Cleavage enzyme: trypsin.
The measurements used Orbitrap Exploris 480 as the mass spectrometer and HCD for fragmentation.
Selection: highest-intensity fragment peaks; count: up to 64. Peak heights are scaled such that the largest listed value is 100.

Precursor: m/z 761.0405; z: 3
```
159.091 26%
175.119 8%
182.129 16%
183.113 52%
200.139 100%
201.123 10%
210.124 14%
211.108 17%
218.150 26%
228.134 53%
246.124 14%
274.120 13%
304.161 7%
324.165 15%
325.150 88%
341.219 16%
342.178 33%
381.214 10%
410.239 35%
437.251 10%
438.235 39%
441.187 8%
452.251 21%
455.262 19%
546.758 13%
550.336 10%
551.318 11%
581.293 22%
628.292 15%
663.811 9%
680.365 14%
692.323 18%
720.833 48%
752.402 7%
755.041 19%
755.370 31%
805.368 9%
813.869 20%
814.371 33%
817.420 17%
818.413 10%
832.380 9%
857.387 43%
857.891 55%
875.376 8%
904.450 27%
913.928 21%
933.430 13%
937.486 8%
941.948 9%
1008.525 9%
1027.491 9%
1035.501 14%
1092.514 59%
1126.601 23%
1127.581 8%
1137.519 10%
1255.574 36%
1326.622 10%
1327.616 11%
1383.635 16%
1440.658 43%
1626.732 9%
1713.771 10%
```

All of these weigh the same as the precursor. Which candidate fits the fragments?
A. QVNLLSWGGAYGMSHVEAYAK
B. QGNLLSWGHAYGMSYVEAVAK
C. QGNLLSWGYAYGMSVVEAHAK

A: QVNLLSWGGAYGMSHVEAYAK. The matched b and y ions number 27 for A, 1 for B and 1 for C.

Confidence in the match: 99%
Identified fragments:
* 159.091 = imm. W
* 200.139 = a2
* 201.123 = y2-NH3
* 210.124 = b2-H2O
* 211.108 = b2-NH3
* 218.150 = y2
* 228.134 = b2
* 246.124 = internal SW-CO
* 274.120 = internal SW
* 324.165 = b3-H2O
* 325.150 = b3-NH3
* 341.219 = internal NLL
* 342.178 = b3
* 381.214 = y3
* 437.251 = b4-H2O
* 438.235 = b4-NH3
* 452.251 = y4
* 455.262 = b4
* 546.758 = y10 2+
* 550.336 = b5-H2O
* 551.318 = b5-NH3
* 581.293 = y5
* 628.292 = y11 2+
* 663.811 = y12 2+
* 680.365 = y6
* 692.323 = y13 2+
* 720.833 = y14 2+
* 755.041 = parent-H2O 3+
* 755.370 = parent-NH3 3+
* 805.368 = y15-NH3 2+
* 813.869 = y15 2+
* 814.371 = y15 2+ M+1
* 817.420 = y7
* 857.387 = y16 2+
* 857.891 = y16 2+ M+1
* 904.450 = y8
* 913.928 = y17 2+
* 937.486 = b9-H2O
* 941.948 = b18-H2O 2+
* 1008.525 = b10-H2O
* 1027.491 = y19 2+
* 1035.501 = y9
* 1092.514 = y10
* 1255.574 = y11
* 1326.622 = y12
* 1327.616 = y12 M+1
* 1383.635 = y13
* 1440.658 = y14
* 1626.732 = y15
* 1713.771 = y16